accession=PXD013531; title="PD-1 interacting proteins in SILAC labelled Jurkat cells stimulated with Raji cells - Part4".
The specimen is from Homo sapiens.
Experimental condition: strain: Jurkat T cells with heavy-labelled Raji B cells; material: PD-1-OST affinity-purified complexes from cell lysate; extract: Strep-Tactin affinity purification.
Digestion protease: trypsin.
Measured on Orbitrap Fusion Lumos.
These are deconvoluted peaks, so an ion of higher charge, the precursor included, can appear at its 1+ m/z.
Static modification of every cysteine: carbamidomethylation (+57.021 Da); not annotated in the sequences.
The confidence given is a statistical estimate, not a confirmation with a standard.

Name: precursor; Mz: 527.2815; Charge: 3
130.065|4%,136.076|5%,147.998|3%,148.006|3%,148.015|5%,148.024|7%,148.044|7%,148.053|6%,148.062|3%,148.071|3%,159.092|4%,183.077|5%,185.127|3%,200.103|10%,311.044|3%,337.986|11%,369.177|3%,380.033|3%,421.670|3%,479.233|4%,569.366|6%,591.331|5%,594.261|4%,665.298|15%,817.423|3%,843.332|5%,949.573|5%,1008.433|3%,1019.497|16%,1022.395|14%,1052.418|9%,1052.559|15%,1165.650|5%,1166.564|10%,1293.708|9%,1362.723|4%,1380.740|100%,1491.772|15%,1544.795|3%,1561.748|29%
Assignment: AQSQTDR[Label:13C(6)15N(4)]VDLGTLR[Label:13C(6)15N(4)]
Match probability: 85%
Close rivals: other, probability 15%
Modified residues: a heavy SILAC label on R7 and a heavy SILAC label on R14; Formula: C51[13C]12H110N14[15N]8O24; Theoretical neutral mass: 1578.8229 Da; Explained intensity: 44%; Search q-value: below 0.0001
Identified fragments: y12 at 1380.740, y13-NH3 at 1491.772, b2 at 200.103, y11 at 1293.708, y5 at 569.366, b2-NH3 at 183.077, y8 at 949.573, y10 at 1165.650, y12-H2O at 1362.723, y1 at 185.127